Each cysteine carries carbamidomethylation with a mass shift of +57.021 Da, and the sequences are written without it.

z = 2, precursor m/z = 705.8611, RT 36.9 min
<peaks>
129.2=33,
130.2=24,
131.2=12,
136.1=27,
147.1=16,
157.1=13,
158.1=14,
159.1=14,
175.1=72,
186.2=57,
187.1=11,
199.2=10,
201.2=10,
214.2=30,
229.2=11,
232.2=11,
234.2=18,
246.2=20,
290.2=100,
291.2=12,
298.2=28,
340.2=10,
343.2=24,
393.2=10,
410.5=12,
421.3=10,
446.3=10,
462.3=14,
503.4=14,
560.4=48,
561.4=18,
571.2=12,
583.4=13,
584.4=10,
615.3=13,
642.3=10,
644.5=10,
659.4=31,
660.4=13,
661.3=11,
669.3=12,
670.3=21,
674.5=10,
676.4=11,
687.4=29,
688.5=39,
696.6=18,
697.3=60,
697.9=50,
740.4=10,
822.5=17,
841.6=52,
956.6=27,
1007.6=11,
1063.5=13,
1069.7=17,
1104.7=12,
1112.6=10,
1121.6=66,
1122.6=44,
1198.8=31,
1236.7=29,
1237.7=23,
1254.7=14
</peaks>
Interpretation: REAINFFKDDR (near certain, 98%)
Precursor error: +1.8 ppm
Intensity explained: 34%
Bond coverage: 3 of 10
Source protein: 3-methylcrotonyl-CoA carboxylase, putative (Tb08.10K10.840, Q57YQ4)
Species: Trypanosoma brucei
Precursor neutral mass: 1409.708 Da
Matched peaks: y1 (175.1); y2 (290.2); y10 (1254.7); b9 (1121.6); b10 (1236.7); y1-H2O (157.1); y1-NH3 (158.1); b3-NH3 (340.2); b9-NH3 (1104.7); a1 (129.2); precursor-H2O²⁺ (697.3); b9 isotope (1122.6); b10 isotope (1237.7)

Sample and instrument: Taxonomy: Trypanosoma brucei. Sample conditions: strain: procyclic form 29-13; material: mitochondrial extract; extract: streptavidin pulldown of biotinylated proteins; genotype: RESC6-TurboID, RESC14 RNAi. Proteolysis was carried out with trypsin. Spectra were recorded on Orbitrap Fusion Lumos using HCD fragmentation. Fragments were measured at unit resolution, so match them within 0.5 m/z.